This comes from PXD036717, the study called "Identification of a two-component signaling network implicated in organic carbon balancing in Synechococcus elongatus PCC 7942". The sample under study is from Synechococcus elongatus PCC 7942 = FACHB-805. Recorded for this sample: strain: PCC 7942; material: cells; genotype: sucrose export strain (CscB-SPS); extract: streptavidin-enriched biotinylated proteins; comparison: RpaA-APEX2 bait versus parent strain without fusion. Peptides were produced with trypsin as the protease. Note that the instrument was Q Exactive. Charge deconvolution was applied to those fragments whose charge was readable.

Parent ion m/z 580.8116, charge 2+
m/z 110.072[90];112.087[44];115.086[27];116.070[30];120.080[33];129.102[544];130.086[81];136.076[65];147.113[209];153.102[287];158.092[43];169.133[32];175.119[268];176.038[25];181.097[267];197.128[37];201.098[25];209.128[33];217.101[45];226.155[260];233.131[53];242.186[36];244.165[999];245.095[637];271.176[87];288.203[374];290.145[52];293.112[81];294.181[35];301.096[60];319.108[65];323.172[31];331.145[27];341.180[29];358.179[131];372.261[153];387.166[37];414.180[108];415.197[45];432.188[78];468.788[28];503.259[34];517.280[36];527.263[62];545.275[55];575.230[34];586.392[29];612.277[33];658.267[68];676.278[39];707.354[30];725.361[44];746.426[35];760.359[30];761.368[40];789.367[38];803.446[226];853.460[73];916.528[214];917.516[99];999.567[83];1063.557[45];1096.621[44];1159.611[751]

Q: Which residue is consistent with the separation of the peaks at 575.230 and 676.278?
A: With a residue mass of 101.048, threonine (T) matches the gap of 101.048.

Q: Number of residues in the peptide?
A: A total of 10 residues.

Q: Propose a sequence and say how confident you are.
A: PM(ox)LGC(cam)TIKPK
Est. probability: 98%
Runners-up: none

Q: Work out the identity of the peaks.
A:
y1-H2O: 129.102
y1-NH3: 130.086
y1: 147.113
b2-CH4SO: 181.097
a2: 217.101
y2-H2O: 226.155
y2: 244.165
b2: 245.095
b3-CH4SO: 294.181
internal GC(cam)T-H2O: 301.096
internal GC(cam)T: 319.108
internal LGC(cam): 331.145
b3: 358.179
y3: 372.261
b4: 415.197
internal LGC(cam)T: 432.188
b5: 575.230
y5: 586.392
b6-CH4SO: 612.277
b6-H2O: 658.267
b6: 676.278
b7-CH4SO: 725.361
y6: 746.426
a7: 761.368
b7: 789.367
y7: 803.446
b8-CH4SO: 853.460
y8: 916.528
y9-CH4SO: 999.567
y9: 1063.557

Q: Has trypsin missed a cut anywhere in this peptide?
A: It has none.

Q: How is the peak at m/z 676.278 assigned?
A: The ion b6 gives the peak at m/z 676.278; it corresponds to the first 6 residues (PMLGCT), charge 1+.